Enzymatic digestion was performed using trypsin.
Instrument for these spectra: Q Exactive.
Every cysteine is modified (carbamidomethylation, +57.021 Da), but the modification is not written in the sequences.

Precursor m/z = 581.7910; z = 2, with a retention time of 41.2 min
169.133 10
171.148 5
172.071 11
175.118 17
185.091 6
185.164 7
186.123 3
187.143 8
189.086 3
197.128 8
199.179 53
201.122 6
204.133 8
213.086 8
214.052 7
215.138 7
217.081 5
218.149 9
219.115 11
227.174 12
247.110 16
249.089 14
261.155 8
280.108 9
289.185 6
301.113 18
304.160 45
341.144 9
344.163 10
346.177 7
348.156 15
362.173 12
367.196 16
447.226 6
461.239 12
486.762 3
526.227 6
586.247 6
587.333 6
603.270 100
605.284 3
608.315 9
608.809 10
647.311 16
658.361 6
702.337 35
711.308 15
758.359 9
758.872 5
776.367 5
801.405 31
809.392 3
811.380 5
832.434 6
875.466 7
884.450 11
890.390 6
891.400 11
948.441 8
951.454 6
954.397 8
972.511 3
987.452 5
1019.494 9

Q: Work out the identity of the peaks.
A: {"175.118": "y1", "304.160": "y2", "603.270": "y5", "702.337": "y6", "801.405": "y7", "948.441": "y8", "215.138": "b2", "362.173": "b3", "461.239": "b4", "586.247": "y5-NH3", "197.128": "b2-H2O", "344.163": "b3-H2O", "187.143": "a2", "346.177": "int(M[Oxidation]VV)", "348.156": "int(TM[Oxidation]V)", "447.226": "int(TM[Oxidation]VV)"}

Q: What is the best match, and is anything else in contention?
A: ITM[Oxidation]VVPSDER - 0.99